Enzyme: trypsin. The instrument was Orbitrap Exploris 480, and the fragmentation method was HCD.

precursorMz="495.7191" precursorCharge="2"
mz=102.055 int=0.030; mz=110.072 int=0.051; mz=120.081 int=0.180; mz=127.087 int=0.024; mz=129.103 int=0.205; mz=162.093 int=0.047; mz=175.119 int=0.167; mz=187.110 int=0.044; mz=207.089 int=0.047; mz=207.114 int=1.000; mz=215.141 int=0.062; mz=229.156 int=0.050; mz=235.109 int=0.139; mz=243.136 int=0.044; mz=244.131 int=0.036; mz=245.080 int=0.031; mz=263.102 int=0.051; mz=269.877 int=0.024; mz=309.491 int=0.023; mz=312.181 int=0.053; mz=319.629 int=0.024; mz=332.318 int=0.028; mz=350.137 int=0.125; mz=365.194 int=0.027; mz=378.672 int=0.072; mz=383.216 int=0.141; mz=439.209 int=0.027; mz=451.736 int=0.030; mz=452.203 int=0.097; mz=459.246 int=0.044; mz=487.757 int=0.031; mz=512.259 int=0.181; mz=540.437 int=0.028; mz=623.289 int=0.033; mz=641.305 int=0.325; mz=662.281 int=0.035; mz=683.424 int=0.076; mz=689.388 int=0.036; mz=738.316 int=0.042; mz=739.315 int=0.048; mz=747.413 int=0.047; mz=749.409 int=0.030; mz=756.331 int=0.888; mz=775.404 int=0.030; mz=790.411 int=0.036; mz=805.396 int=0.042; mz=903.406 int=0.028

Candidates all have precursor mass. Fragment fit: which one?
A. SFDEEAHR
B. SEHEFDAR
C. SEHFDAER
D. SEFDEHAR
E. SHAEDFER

Choose A, SFDEEAHR.

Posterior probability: 99%
Labelled peaks: y1 175.119 | y2 312.181 | y3 383.216 | y4 512.259 | y5 641.305 | y6 756.331 | y6^2 378.672 | y7 903.406 | y7^2 452.203 | b2 235.109 | b3 350.137 | y5-H2O 623.289 | y6-H2O 738.316 | y6-NH3 739.315 | a2 207.114 | DE internal 245.080 | FD internal 263.102 | imm E 102.055 | imm H 110.072 | imm F 120.081